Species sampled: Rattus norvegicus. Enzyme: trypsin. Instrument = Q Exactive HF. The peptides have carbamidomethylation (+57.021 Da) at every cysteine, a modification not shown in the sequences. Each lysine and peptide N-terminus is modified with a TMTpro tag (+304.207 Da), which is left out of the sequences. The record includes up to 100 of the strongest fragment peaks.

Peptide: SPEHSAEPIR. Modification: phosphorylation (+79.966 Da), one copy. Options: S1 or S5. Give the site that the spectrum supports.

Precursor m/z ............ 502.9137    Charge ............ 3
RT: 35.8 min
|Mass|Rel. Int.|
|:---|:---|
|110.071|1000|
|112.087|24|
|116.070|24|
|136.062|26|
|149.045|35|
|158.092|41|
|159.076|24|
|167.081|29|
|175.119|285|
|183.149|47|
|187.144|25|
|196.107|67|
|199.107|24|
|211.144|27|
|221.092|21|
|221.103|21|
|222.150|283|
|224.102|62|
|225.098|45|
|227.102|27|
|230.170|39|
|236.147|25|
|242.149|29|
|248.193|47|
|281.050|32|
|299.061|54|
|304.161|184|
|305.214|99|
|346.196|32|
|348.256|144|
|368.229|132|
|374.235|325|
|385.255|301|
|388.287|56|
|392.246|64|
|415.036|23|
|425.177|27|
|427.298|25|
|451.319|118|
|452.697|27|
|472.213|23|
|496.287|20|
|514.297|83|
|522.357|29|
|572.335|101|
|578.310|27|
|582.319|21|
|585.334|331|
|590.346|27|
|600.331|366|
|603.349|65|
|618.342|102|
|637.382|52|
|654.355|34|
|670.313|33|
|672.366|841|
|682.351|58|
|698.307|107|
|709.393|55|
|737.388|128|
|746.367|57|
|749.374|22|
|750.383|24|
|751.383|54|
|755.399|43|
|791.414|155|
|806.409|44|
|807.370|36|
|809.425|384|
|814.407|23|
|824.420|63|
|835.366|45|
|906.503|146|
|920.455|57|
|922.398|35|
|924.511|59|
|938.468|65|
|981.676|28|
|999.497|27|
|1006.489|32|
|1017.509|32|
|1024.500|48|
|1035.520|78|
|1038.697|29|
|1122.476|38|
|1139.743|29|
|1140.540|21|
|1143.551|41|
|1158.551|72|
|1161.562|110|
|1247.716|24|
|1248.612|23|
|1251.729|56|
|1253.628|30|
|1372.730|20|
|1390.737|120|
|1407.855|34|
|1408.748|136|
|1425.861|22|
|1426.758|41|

Agreement with y6 at 672.366, b3 at 698.307 and y7 at 809.425 is found for S1 but not for S5. Answer: S1 (S(+79.97)PEHSAEPIR).

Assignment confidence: 99%
Assigned peaks: y1 = 175.119, y3 = 385.255, y4 = 514.297, y5 = 585.334, y6 = 672.366, y7 = 809.425, y8 = 938.468, y9 = 1035.520, b1 = 472.213, b3 = 698.307, b4 = 835.366, b5 = 922.398, b7 = 1122.476, y1-NH3 = 158.092, y3-NH3 = 368.229, y4-H2O = 496.287, y6-H2O = 654.355, y7-H2O = 791.414, y8-H2O = 920.455, y9-H2O = 1017.509, b3-H3PO4 = 600.331, b4-H3PO4 = 737.388, b5-H3PO4 = 824.420, b5-H2O²⁺ = 452.697, b7-H3PO4 = 1024.500, a3 = 670.313, a4 = 807.370, internal SA = 159.076, internal PI-CO = 183.149, internal PE-CO = 199.107, internal PI = 211.144, internal HS = 225.098, internal PE = 227.102, internal EHSA = 425.177, imm(H) = 110.071, imm(R-NH3) = 112.087, cleaved tag = 305.214